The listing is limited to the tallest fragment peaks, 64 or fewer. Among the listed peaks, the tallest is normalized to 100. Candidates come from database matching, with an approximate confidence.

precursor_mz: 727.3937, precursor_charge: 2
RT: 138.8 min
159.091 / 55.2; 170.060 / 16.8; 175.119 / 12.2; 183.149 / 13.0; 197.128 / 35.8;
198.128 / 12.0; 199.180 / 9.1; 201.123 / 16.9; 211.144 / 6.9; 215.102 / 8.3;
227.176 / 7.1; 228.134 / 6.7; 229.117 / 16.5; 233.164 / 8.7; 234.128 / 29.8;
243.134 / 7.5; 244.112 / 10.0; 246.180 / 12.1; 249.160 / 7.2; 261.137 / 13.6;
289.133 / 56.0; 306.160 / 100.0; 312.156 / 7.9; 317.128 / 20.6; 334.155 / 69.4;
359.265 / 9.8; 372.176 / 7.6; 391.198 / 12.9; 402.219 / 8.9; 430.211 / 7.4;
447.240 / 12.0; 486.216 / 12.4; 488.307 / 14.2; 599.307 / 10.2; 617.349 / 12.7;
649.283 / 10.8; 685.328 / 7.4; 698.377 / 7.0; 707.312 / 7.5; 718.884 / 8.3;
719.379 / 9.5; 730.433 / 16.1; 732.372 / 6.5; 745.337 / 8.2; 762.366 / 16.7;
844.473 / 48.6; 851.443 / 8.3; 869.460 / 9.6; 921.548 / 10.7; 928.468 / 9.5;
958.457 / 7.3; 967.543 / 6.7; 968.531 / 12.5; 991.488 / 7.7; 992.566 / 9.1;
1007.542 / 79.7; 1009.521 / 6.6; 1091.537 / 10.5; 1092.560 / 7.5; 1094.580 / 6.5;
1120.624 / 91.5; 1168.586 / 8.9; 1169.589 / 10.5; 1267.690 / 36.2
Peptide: WFLYNIEEIVK [highly likely]
Modified residues: none
Formula: C72H104N14O18
Precursor error: +5.2 ppm
Matched intensity: 53%
Bond coverage: 9 of 10
Protein's organism: Aquifex aeolicus
Neutral mass: 1452.773 Da
Stretches of unproven order: V10-K11
Annotated peaks: 159.091 -> imm W | 228.134 -> int. NI | 243.134 -> int. IE | 246.180 -> y2 | 306.160 -> a2 | 334.155 -> b2 | 359.265 -> y3 | 372.176 -> int. IEE | 391.198 -> int. LYN | 447.240 -> b3 | 486.216 -> int. NIEE | 488.307 -> y4 | 617.349 -> y5 | 707.312 -> b5-NH3 | 730.433 -> y6 | 844.473 -> y7 | 1007.542 -> y8 | 1120.624 -> y9 | 1267.690 -> y10

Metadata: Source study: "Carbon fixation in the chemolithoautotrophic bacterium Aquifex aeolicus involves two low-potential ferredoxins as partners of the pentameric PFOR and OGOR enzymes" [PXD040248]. Sample organism: Aquifex aeolicus. Digestion was done with trypsin. Instrument used: Q Exactive. Fragmentation used: HCD.